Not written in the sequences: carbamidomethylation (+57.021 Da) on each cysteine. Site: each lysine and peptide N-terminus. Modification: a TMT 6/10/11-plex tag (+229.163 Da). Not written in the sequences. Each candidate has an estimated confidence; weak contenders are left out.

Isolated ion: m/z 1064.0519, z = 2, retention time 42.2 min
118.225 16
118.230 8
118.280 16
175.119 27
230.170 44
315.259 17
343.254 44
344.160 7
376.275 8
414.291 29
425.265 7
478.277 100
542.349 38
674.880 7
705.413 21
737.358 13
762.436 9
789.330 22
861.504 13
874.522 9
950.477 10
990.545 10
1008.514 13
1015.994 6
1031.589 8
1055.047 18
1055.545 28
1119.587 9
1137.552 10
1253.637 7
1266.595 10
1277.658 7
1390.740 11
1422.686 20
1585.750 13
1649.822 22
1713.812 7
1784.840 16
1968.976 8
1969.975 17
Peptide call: LAQYGVEESAIGSDGFVR (0.99)
Modifications: only the fixed ones | Chemical formula: C91[13C]4H148N23[15N]O31 | Calculated monoisotopic mass: 2126.0847 Da | Precursor error: +2.1 ppm | Bond coverage: 12 of 17 | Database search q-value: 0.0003 | Protein match: Lipoprotein (DQK91_13625, A0A6P1ZEJ6) | Residues: 142-159 | Organism: Oceanidesulfovibrio marinus | Observed mass: 2126.089 Da
Assigned peaks: y1 = 175.119; y4 = 478.277; y7 = 737.358; y10 = 1008.514; y11 = 1137.552; y12 = 1266.595; y14 = 1422.686; y15 = 1585.750; y16 = 1713.812; y17 = 1784.840; b1 = 343.254; b2 = 414.291; b3 = 542.349; b4 = 705.413; b5 = 762.436; b6 = 861.504; b7 = 990.545; b8 = 1119.587; b10 = 1277.658; b11 = 1390.740; b14 = 1649.822; a1 = 315.259; p-H2O++ = 1055.047; p-NH3++ = 1055.545; whole tag = 230.170

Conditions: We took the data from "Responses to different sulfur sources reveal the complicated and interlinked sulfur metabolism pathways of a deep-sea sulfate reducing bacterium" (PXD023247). Sample from Oceanidesulfovibrio marinus. Recorded for this sample: run type: fraction series; strain: CS1; material: cells. enzyme=trypsin. How were the spectra acquired? On Q Exactive Plus, using HCD.